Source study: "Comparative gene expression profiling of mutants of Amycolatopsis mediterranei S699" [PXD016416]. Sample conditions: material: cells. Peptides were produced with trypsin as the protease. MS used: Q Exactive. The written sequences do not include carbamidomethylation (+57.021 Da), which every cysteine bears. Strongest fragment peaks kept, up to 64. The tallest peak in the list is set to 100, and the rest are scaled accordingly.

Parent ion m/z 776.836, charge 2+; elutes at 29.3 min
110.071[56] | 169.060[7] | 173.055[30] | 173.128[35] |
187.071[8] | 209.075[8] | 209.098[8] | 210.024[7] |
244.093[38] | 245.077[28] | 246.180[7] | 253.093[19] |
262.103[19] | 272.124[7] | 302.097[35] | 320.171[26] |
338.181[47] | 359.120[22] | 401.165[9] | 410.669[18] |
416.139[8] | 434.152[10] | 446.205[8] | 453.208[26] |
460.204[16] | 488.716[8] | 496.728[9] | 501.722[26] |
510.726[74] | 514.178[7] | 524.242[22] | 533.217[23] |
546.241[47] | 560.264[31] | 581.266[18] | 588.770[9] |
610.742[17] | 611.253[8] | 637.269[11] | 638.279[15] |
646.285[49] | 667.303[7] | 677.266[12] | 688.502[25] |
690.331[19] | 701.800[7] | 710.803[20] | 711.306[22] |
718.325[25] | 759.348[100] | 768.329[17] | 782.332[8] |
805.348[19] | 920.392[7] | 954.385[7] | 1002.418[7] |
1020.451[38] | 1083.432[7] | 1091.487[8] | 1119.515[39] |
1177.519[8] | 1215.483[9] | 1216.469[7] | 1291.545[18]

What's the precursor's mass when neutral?
Take the m/z, subtract 1.00728, multiply what remains by 2, and you get 1551.657 Da.

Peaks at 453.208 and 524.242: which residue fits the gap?
A gap of 71.034 fits alanine (A), residue mass 71.037.

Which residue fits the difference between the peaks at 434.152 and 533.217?
The match is valine (V): gap 99.065, residue mass 99.068.

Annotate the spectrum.
262.103 y3, 434.152 y5, 533.217 y6, 1215.483 y13, 338.181 b3, 453.208 b4, 524.242 b5, 581.266 b6, 718.325 b7, 805.348 b8, 1020.451 b10, 510.726 b10^2, 1119.515 b11, 560.264 b11^2, 588.770 b12^2, 646.285 b13^2, 710.803 b14^2, 244.093 y3-H2O, 359.120 y4-H2O, 416.139 y5-H2O, 954.385 y10-H2O, 1083.432 y12-NH3, 320.171 b3-H2O, 501.722 b10-H2O^2, 701.800 b14-H2O^2, 173.128 a2, 690.331 a7, 768.329 precursor-NH3^2, 173.055 int(GD), 187.071 int(DA), 245.077 int(DE), 253.093 int(HD), 272.124 int(VGD), 302.097 int(GDE), 401.165 int(VGDE), 110.071 immonium H, 711.306 b14^2 M+1

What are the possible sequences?
SLHDAGHSTNVGDEGG (prob. 0.99)

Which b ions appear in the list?
b3, b4, b5, b6, b7, b8, b10, b11, b12, b13 and b14.

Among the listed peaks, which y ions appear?
y3, y5, y6 and y13.

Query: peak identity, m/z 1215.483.
mz=1215.483; ion=y13; description=the last 13 residues (DAGHSTNVGDEGG), charge 1+

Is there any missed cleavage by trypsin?
Count: 0.